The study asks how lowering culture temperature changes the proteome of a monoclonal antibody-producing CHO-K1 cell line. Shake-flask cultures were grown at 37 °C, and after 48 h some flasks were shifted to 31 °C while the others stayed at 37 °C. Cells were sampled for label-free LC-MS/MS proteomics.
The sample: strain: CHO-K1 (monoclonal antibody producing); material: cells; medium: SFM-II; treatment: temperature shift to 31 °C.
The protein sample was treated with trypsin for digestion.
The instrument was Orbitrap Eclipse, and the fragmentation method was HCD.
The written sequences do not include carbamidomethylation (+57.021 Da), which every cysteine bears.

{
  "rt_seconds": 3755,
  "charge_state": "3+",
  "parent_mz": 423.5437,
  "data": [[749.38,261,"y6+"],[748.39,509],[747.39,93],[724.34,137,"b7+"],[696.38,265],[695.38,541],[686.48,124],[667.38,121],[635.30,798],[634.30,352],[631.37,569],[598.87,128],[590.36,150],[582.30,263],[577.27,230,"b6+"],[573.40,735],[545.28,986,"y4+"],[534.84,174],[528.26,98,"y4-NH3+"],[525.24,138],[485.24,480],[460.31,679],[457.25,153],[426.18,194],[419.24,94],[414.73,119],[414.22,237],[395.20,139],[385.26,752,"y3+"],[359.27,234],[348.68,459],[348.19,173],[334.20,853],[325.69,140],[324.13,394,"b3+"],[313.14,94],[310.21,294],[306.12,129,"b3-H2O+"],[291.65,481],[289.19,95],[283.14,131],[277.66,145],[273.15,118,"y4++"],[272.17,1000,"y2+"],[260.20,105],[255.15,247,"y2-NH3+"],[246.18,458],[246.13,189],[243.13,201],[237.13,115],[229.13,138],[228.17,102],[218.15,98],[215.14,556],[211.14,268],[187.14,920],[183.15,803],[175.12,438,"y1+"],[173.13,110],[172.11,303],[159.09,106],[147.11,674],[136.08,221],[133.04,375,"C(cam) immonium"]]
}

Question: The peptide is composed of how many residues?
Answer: The peptide has 11 residues.

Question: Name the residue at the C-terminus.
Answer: R (arginine).

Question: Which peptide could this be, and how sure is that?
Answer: GEHVPGFCLPR - 99%
Apparently also in the isolation window: AQREPLLTLVK, charge 3, m/z 423.26; its peaks: y1+ 147.11, y2+ 246.18, y3+ 359.27, y4+ 460.31, b4+ 485.24, y5+ 573.40, b5+ 582.30, b6+ 695.38